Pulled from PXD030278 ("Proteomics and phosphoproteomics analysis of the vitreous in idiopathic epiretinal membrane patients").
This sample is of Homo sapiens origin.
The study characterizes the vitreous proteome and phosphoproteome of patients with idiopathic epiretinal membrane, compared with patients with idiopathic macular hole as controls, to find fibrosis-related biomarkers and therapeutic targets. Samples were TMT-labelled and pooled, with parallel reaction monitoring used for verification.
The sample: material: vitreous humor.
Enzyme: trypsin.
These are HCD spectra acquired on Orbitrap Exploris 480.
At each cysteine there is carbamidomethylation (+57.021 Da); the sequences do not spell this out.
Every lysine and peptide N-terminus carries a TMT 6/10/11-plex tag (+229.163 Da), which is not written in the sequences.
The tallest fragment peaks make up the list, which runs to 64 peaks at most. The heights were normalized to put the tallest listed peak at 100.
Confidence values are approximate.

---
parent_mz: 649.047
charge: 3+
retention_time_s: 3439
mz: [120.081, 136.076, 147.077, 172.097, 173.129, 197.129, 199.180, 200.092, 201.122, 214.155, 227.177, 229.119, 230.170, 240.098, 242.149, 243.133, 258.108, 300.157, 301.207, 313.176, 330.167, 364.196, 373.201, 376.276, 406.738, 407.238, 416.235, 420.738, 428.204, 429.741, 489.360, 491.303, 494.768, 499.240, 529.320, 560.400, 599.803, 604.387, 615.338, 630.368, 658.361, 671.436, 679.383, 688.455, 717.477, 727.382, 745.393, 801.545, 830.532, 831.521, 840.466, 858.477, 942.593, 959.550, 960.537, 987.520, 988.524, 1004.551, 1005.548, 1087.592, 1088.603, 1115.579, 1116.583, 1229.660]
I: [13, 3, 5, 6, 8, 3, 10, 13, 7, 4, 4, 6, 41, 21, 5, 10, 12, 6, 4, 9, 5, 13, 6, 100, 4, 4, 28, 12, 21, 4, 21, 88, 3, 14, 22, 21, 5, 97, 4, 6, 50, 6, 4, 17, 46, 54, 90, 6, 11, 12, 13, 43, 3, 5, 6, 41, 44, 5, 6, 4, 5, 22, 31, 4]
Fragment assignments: 376.276: y1 +K; 491.303: y2 +D; 604.387: y3 +L; 717.477: y4 +L; 301.207: b1 +A; 416.235: b2 +D; 529.320: b3 +I; 658.361: b4 +E; 745.393: b5 +S; 858.477: b6 +L; 987.520: b7 +E; 1115.579: b8 +Q; 727.382: b5-H2O; 840.466: b6-H2O; 630.368: a4; 173.129: internal-SL-CO; 199.180: internal-LL-CO; 201.122: internal-SL; 214.155: internal-QL-CO; 227.177: internal-LL; 229.119: internal-DI; 240.098: internal-EQ-H2O; 242.149: internal-QL; 243.133: internal-IE; 258.108: internal-EQ; 330.167: internal-IES; 230.170: cleaved tag; 988.524: b7 isotope
Best match: ADIESLEQLLLDK (confident)
Modifications: only the fixed ones; Matched intensity: 74%; Backbone bonds with an ion: 12 of 12; Protein match: C3 and PZP-like alpha-2-macroglobulin domain-containing protein 8 (CPAMD8, Q8IZJ3); Species: Homo sapiens